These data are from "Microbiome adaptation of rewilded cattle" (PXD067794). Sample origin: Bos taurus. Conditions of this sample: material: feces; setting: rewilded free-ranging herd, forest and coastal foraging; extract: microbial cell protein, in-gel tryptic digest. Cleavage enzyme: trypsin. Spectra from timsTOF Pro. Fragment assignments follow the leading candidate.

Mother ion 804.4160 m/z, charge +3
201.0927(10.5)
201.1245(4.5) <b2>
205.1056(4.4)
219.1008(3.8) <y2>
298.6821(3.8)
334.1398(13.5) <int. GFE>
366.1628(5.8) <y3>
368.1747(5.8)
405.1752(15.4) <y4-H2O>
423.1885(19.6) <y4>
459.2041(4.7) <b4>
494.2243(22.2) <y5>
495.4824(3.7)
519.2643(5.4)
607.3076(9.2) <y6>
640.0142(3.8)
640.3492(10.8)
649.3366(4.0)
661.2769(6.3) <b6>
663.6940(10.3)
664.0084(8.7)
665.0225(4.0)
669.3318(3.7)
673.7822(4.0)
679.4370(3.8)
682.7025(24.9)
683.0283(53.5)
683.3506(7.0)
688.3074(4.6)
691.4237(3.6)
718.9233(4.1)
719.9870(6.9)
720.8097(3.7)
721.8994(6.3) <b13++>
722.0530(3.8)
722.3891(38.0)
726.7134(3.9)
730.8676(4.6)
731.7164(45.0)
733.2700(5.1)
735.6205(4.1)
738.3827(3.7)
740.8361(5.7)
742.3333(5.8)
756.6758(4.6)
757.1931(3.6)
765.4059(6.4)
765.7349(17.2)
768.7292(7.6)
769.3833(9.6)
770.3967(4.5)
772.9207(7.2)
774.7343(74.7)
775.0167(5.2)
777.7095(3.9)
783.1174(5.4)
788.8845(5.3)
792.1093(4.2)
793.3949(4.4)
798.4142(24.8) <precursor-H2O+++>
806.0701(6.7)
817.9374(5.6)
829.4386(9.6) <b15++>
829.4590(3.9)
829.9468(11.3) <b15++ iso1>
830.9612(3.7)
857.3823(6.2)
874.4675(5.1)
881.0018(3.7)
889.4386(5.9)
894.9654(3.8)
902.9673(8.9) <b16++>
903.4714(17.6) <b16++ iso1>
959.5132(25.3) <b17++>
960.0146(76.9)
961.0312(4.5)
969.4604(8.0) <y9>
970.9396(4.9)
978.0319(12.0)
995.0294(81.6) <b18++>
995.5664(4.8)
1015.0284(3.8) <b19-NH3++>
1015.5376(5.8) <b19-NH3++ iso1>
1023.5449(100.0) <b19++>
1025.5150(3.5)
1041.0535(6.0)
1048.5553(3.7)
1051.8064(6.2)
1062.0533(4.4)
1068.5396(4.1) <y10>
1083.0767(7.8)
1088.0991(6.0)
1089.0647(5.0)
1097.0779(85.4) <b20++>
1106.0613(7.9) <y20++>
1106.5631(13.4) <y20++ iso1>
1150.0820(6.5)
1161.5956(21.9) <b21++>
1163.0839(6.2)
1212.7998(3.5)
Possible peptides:
  ISEESDAKLKEIVTNFLAGFEA (prob. 0.99)
Chemical formula: C108H171N25O37; Backbone bonds with an ion: 12 of 21; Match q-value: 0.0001; Protein match: ATP synthase F(1) complex subunit alpha, mitochondrial (ATP5F1A, P19483); Protein positions: 532-553